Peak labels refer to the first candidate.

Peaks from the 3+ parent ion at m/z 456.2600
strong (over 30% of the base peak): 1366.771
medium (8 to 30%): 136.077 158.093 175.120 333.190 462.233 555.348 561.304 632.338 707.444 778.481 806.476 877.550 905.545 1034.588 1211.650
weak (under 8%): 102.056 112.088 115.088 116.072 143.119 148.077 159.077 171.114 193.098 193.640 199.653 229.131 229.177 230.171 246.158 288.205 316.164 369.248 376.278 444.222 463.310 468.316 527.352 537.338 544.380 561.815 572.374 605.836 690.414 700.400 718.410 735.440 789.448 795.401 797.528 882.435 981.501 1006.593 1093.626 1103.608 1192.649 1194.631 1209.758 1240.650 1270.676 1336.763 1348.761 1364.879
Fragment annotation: 102.056: E immonium | 112.088: R-17 immonium | 136.077: Y immonium | 143.119: int. AV-28 | 158.093: y1-17 | 159.077: int. SA | 171.114: int. AV | 175.120: y1 | 193.640: b1^2+ | 229.131: y2-17 | 230.171: whole tag | 246.158: y2 | 316.164: y3-17 | 333.190: y3 | 444.222: y4-18 | 462.233: y4 | 468.316: b2-17 | 544.380: a3 | 555.348: b3-17 | 561.304: y5 | 572.374: b3 | 632.338: y6 | 707.444: a4 | 718.410: b4-17 | 735.440: b4 | 778.481: a5 | 789.448: b5-17 | 795.401: y7 | 806.476: b5 | 877.550: a6 | 882.435: y8 | 905.545: b6 | 981.501: y9 | 1006.593: a7 | 1034.588: b7 | 1103.608: b8-18 | 1192.649: b9 | 1366.771: parent
Match: (+229.16)-RVSYAVESAR
Reliability: 0.99
Mods: a TMT 6/10/11-plex tag on the N-terminus | Elemental formula: C56[13C]4H100N17[15N]O18 | Share of listed intensity explained: 80% | Cleavages seen: 9 of 9 | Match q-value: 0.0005 | From protein: DNA-directed RNA polymerase subunit alpha (rpoA, Q0K645) | Location: 178-187 | Taxon: Cupriavidus necator | Order not shown by the fragments: none

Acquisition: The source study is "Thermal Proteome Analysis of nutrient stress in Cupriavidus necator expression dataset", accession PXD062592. Sample from Cupriavidus necator H16. Sample conditions: strain: H16; material: cells. The proteins underwent trypsin digestion. Measurements were performed with Q Exactive as the instrument. Fragment peaks have been charge-reduced to 1+ wherever their charge could be determined.